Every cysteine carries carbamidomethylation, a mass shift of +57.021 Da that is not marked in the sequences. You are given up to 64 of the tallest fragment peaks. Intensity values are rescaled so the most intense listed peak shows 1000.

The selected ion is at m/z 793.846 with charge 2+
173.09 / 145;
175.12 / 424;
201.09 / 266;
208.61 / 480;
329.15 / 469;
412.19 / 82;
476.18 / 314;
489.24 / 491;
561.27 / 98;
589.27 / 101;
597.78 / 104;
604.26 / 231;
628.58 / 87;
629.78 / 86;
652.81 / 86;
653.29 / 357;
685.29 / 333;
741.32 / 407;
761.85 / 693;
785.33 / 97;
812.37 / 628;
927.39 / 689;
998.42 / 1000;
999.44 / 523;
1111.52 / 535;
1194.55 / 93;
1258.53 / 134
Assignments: 175.12 -> y1 | 489.24 -> y4 | 604.26 -> y5 | 741.32 -> y6 | 812.37 -> y7 | 927.39 -> y8 | 998.42 -> y9 | 1111.52 -> y10 | 1258.53 -> y11 | 629.78 -> y11(2+) | 201.09 -> b2 | 329.15 -> b3 | 476.18 -> b4 | 589.27 -> b5 | 1194.55 -> y11-64 | 597.78 -> y11-64(2+) | 685.29 -> y12-17(2+) | 173.09 -> a2 | 561.27 -> a5 | 761.85 -> precursor-64(2+) | 785.33 -> precursor-17(2+)
Best candidate: AEQM[Oxidation]LADAHDQADR
Est. probability: 99%
Modifications: oxidation on M4 | Elemental formula: C62H99N21O26S | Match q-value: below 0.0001 | Protein match: Cell division initiation protein (RAM_09100, A0A9R0NTF3) | Observed mass: 1585.677 Da

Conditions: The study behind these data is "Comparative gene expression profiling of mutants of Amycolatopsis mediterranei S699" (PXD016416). This one is from Amycolatopsis mediterranei S699. Sample conditions: material: cells. Digestion was done with trypsin. Mass spectrometer used: Q Exactive.